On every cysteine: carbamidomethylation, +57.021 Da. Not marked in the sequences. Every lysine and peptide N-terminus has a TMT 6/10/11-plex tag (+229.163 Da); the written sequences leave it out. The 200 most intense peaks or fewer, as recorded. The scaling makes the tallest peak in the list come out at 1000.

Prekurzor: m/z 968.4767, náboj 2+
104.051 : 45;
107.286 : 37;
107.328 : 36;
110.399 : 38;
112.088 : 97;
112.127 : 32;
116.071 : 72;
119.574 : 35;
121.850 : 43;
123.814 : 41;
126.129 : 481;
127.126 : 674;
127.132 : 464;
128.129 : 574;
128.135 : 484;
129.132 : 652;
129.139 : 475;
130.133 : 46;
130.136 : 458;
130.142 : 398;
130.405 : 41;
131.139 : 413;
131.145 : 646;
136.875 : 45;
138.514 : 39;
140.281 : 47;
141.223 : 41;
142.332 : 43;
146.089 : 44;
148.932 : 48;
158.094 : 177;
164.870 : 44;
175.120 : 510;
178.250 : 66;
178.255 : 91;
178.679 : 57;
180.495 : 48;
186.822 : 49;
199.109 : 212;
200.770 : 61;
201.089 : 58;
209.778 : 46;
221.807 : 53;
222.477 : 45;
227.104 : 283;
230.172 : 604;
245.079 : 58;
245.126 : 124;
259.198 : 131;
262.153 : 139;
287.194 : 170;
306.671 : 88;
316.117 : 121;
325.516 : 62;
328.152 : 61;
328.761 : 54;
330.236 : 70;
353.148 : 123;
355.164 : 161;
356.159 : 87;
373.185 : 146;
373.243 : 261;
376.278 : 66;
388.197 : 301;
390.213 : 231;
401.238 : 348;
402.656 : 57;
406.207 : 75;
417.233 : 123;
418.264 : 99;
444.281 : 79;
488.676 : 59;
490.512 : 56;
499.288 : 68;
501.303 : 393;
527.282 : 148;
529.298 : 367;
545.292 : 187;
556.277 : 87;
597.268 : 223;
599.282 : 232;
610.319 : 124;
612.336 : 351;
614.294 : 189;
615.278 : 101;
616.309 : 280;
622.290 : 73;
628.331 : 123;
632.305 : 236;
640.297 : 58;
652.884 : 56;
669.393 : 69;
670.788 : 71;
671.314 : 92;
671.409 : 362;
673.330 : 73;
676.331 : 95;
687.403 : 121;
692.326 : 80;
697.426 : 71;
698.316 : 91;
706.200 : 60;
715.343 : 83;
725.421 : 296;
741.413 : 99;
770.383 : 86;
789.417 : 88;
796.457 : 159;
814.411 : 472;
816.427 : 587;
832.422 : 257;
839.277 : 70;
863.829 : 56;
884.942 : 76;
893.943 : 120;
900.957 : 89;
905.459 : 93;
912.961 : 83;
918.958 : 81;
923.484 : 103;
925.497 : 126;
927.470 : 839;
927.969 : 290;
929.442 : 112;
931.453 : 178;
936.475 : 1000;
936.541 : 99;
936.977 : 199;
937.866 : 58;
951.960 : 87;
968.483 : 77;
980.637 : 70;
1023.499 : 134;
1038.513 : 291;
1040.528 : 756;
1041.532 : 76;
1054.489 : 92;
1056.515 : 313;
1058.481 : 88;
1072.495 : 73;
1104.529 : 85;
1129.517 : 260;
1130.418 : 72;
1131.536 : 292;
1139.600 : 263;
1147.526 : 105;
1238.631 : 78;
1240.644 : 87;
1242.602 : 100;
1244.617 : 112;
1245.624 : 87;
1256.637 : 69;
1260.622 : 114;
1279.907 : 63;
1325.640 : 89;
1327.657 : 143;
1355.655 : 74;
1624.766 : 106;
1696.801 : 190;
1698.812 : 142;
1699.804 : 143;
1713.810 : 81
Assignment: GNQM[Oxidation]IAEDVTP[Oxidation]EQSR
Confidence: more likely than not
Measured neutral mass: 1934.939 Da
Matched peaks: 104.051: immonium M, 112.088: immonium R-NH3, 126.129: reporter, 127.126: reporter, 127.132: reporter, 128.129: reporter, 128.135: reporter, 129.132: reporter, 129.139: reporter, 130.133: reporter, 130.136: reporter, 130.142: reporter, 131.139: reporter, 131.145: reporter, 158.094: y1-NH3, 175.120: y1, 230.172: tag ion, 245.126: y2-NH3, 259.198: a1, 262.153: y2, 287.194: b1, 316.117: int. AED, 373.185: y3-NH3, 373.243: a2, 390.213: y3, 401.238: b2, 501.303: a3, 529.298: b3, 612.336: b4-CH4SO, 614.294: y5-H2O, 615.278: y5-NH3, 632.305: y5, 676.331: b4, 715.343: y6-H2O, 725.421: b5-CH4SO, 789.417: b5, 796.457: b6-CH4SO, 814.411: y7-H2O, 832.422: y7, 925.497: b7-CH4SO, 929.442: y8-H2O, 936.475: prec-CH4SO^2, 936.977: prec-CH4SO^2+i, 1040.528: b8-CH4SO, 1041.532: b8-CH4SO+i, 1058.481: y9-H2O, 1104.529: b8, 1129.517: y10-H2O, 1139.600: b9-CH4SO, 1147.526: y10, 1240.644: b10-CH4SO, 1242.602: y11-H2O, 1260.622: y11

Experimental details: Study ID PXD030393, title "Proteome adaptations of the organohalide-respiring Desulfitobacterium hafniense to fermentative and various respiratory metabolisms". The biological material was derived from Desulfitobacterium hafniense DCB-2. The sample: strain: DCB-2; material: cells; extract: OFF-Gel peptide fraction; fraction: 01. The proteins had been digested by trypsin. Instrument and fragmentation method: Orbitrap Fusion Lumos, HCD.